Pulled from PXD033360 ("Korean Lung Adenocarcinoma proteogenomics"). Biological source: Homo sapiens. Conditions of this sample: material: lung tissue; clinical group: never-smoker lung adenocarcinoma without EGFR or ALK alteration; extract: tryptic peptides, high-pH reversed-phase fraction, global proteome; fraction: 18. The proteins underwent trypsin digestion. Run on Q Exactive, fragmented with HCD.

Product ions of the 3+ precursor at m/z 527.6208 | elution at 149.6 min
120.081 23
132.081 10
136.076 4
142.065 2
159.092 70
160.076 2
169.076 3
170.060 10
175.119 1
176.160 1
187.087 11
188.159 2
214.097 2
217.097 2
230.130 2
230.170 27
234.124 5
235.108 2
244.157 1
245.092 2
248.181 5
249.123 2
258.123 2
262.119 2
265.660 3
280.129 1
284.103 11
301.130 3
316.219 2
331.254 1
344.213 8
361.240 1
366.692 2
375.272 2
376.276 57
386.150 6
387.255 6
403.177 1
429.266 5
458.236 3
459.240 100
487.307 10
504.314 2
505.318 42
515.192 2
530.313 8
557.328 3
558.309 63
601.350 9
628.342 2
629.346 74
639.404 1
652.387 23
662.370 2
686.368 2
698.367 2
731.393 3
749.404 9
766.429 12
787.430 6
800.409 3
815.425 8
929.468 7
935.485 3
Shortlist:
  (+229.16)-NDVAWNFEK(+229.16), very strong, 99%
Mods: a TMT 6/10/11-plex tag on the N-terminus and a TMT 6/10/11-plex tag on K9
Chemical formula: C67[13C]8H111N15[15N]2O20
Theoretical neutral mass: 1579.8400 Da
Precursor error: +0.3 ppm
Bonds covered: 8 of 8
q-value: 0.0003
Source protein: Glutathione peroxidase 1 (GPX1, P07203)
Protein positions: 158-166
Precursor neutral mass: 1579.841 Da
Residues the ladder does not order: none
Peak labels:
mz,ion
120.081,immonium F
159.092,immonium W
230.130,internal-AW-CO
230.170,tag ion
234.124,internal-NF-CO
244.157,y2-H2O 2+
258.123,internal-AW
262.119,internal-NF
301.130,internal-WN
316.219,a1
344.213,b1
376.276,y1
459.240,b2
487.307,y2-H2O
505.318,y2
530.313,a3
558.309,b3
601.350,a4
629.346,b4
652.387,y3
749.404,y4-NH3
766.429,y4
787.430,a5
815.425,b5
929.468,b6
935.485,y5-NH3